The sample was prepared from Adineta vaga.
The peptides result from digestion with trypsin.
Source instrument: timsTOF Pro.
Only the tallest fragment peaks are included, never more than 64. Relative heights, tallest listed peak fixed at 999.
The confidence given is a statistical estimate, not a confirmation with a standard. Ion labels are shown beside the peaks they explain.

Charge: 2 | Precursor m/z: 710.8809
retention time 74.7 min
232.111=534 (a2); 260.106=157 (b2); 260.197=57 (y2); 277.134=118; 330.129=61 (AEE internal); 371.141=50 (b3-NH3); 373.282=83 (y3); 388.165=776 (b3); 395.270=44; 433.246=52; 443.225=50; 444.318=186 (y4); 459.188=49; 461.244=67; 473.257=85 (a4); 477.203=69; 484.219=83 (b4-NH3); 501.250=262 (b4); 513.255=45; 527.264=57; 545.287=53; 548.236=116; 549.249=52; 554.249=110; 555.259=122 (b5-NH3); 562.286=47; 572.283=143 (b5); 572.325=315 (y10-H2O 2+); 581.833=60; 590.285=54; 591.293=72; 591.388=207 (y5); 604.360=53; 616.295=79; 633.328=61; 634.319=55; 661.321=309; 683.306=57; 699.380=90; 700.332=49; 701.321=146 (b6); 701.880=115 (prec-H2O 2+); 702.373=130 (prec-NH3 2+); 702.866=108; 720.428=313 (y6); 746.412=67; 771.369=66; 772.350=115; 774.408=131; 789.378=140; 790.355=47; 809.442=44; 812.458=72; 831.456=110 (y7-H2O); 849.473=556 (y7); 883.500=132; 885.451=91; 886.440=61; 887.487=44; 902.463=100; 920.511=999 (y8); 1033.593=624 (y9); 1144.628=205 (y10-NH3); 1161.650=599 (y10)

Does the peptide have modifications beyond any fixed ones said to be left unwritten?
Yes, the peptide is modified: carbamidomethylation on C1.

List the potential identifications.
C[Carbamidomethyl]VQLAEEFALLK, very strong

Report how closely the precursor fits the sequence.
The calculated m/z is 710.8789, so the error is +2.9 ppm.

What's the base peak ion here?
m/z 920.511 is y8: the last 8 residues (AEEFALLK), charge 1+.